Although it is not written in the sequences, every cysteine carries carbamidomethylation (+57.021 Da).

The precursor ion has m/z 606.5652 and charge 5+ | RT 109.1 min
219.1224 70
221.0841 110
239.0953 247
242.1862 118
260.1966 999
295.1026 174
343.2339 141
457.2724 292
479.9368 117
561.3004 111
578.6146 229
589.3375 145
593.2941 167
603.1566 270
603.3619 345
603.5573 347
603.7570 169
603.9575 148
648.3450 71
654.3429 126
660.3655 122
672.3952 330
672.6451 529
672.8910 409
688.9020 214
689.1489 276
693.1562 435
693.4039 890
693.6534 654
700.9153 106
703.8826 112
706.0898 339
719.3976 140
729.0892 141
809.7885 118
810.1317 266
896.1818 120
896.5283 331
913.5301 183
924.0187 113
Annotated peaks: 260.1966 = y2 +IK, 913.5301 = y8, 457.2724 = y8^2+, 703.8826 = y12^2+, 924.0187 = y16^2+, 729.0892 = y19^3+ +PLK, 896.1818 = y23^3+, 343.2339 = b3 +KTI, 706.0898 = b18^3+, 242.1862 = y2-H2O, 603.1566 = precursor-NH3^5+, 654.3429 = int PEALKD, 603.3619 = precursor-NH3^5+ isotope, 603.5573 = precursor-NH3^5+ 2nd isotope, 603.7570 = precursor-NH3^5+ 3rd isotope
Candidate sequences:
  KTIPIKYPLKEIVVIHQDPEALKDIK	uncertain, 60%
  something else	uncertain, 40%
Precursor neutral mass: 3027.790 Da

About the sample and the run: The sample material stems from Homo sapiens. Protein interactome samples (immunoprecipitation and other strategies) from HEK293T cells, digested and analysed by LC-MS/MS on a Q Exactive. Experimental condition: strain: HEK293T; material: cells. The digesting enzyme was trypsin. Ions fragmented via HCD.